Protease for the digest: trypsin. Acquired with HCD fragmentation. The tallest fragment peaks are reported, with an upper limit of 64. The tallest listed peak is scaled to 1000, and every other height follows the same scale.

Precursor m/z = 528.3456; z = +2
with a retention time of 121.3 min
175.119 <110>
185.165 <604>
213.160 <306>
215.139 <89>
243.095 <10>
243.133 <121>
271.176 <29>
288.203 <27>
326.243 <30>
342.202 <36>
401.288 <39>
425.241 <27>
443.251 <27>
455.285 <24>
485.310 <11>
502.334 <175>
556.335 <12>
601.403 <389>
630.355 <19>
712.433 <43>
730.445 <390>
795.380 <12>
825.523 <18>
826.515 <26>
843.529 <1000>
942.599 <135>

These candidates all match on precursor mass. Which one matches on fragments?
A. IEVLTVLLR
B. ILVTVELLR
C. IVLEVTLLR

IVLEVTLLR, option C. Matched b and y fragment ions: 9 for A, 6 for B and 11 for C.

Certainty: high, 99%
What each peak is: 175.12 is y1, 288.20 is y2, 401.29 is y3, 502.33 is y4, 601.40 is y5, 730.45 is y6, 843.53 is y7, 942.60 is y8, 213.16 is b2, 326.24 is b3, 455.29 is b4, 271.18 is y2-NH3, 485.31 is y4-NH3, 712.43 is y6-H2O, 825.52 is y7-H2O, 185.17 is a2, 215.14 is int(TL), 243.13 is int(LE), 342.20 is int(VLE), 443.25 is int(LEVT)